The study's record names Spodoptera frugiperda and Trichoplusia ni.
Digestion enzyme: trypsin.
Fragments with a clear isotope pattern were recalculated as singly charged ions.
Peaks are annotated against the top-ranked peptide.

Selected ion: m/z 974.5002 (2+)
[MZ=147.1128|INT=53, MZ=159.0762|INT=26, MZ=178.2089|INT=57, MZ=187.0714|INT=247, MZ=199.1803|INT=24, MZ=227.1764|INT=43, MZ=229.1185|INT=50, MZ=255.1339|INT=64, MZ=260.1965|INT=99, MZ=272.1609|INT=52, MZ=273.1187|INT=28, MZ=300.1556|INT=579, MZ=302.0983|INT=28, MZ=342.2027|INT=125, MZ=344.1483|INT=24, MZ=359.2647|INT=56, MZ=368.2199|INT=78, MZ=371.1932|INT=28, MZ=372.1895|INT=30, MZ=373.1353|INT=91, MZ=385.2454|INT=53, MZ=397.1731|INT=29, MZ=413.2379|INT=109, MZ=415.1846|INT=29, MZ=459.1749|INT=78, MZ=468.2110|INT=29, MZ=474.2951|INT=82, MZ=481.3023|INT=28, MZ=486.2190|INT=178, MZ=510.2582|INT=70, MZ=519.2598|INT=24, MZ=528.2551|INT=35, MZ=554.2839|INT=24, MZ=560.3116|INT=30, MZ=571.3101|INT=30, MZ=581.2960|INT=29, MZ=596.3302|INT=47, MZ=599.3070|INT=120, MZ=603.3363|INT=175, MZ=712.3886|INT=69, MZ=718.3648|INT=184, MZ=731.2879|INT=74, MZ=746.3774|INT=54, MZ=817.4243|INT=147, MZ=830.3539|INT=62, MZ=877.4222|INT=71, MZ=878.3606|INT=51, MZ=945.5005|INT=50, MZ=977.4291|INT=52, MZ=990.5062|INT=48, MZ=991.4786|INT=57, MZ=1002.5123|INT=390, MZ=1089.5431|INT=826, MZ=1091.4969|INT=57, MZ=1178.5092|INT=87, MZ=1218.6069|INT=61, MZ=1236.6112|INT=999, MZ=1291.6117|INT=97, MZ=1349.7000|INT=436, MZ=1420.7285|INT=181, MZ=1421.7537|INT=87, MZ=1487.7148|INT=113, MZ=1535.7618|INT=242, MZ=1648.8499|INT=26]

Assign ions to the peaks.
1236.6112 = y11, 1089.5431 = y10, 300.1556 = b3, 1349.7000 = y12, 1002.5123 = y9, 187.0714 = b2, 1535.7618 = y14, 718.3648 = y6, 1420.7285 = y13, 603.3363 = y5, 817.4243 = y7, 342.2027 = internal-LLD, 599.3070 = b6, 413.2379 = b4, 260.1965 = y2, 474.2951 = y4, 459.1749 = internal-VDED, 510.2582 = b5-H2O, 712.3886 = b7, 1218.6069 = y11-H2O, 359.2647 = y3, 147.1128 = y1, 385.2454 = a4, 272.1609 = a3, 229.1185 = internal-LD, 945.5005 = y8, 227.1764 = internal-LL, 372.1895 = internal-SGQV, 571.3101 = a6, 581.2960 = b6-H2O, 273.1187 = internal-SGQ, 159.0762 = a2, 1648.8499 = y15, 344.1483 = internal-VDE, 199.1803 = internal-LL-CO

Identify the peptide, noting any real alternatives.
GELLDALFSGQVDEDVLK
Conf.: 99%

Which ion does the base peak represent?
It is y11 at m/z 1236.6112: the last 11 residues (FSGQVDEDVLK), charge 1+.

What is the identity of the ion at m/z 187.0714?
m/z 187.0714 corresponds to b2, i.e. the first 2 residues (GE), charge 1+.

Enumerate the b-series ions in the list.
b2, b3, b4, b6 and b7.